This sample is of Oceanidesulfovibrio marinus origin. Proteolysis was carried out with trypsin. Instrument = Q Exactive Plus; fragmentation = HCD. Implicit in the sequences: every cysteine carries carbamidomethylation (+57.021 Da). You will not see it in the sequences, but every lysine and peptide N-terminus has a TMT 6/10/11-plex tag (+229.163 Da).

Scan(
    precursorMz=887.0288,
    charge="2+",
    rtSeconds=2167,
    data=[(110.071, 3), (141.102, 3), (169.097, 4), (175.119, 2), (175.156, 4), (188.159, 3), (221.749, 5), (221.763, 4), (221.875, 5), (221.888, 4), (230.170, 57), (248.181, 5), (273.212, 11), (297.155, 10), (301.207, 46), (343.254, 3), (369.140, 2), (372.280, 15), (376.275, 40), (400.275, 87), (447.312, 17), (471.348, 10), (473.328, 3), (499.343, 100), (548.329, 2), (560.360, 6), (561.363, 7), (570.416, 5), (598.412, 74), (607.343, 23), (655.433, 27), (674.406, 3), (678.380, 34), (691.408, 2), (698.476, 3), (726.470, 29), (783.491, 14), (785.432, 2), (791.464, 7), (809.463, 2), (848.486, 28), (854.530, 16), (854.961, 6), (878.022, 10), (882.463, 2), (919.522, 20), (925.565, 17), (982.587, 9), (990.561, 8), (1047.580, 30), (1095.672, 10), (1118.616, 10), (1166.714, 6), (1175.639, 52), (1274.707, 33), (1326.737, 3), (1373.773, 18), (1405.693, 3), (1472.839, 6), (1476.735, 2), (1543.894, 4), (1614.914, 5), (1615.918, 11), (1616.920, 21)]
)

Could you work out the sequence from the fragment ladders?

The neutral mass calculated from the precursor m/z 887.0288 and charge 2+ is 1772.043 Da.

y series read C-terminus first; origin at water plus a proton (19.018):
y1 376.275: +357.257 = K(+229.16)
y2 447.312: +71.037 = A
y3 607.343: +160.031 = C(+57.02)
y4 678.380: +71.037 = A
y5 791.464: +113.084 = L/I
y6 848.486: +57.022 = G
y7 919.522: +71.036 = A
y8 990.561: +71.039 = A
y9 1047.580: +57.019 = G
y10 1118.616: +71.036 = A
y11 1175.639: +57.023 = G
y12 1274.707: +99.068 = V
y13 1373.773: +99.066 = V
y14 1472.839: +99.066 = V
Difference between MH+ and the last y ion: 300.21 = A with the terminal +229.16

b ions read from the N-terminal end; the starting point is a proton (1.007):
b1 301.207: +300.200 = A with the terminal +229.16
b2 400.275: +99.068 = V
b3 499.343: +99.068 = V
b4 598.412: +99.069 = V
b5 655.433: +57.021 = G
b6 726.470: +71.037 = A
b7 783.491: +57.021 = G
b8 854.530: +71.039 = A
b9 925.565: +71.035 = A
b10 982.587: +57.022 = G
b11 1095.672: +113.085 = L/I
b12 1166.714: +71.042 = A
b13 1326.737: +160.023 = C(+57.02)
Remaining mass between the last b ion and MH+ - H2O: 428.30 = a gap that may be A + K(+229.16) (this step gives no order)

We match the spectrum to AVVVGAGAAGIACAK, calculated mass 1772.038 Da. Note that the steps do not separate L from I.

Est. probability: 99%
Annotated peaks: 499.34 = b3; 400.28 = b2; 598.41 = b4; 230.17 = cleaved tag; 1175.64 = y11; 301.21 = b1; 376.28 = y1; 678.38 = y4; 1274.71 = y12; 1047.58 = y9; 726.47 = b6; 848.49 = y6; 655.43 = b5; 607.34 = y3; 919.52 = y7; 1373.77 = y13; 925.57 = b9; 447.31 = y2; 854.53 = b8; 372.28 = a2; 783.49 = b7; 273.21 = a1; 1118.62 = y10; 471.35 = a3; 1095.67 = b11; 878.02 = precursor-H2O++; 982.59 = b10; 990.56 = y8; 791.46 = y5; 1472.84 = y14; 1166.71 = b12; 570.42 = a4; 1326.74 = b13; 698.48 = a6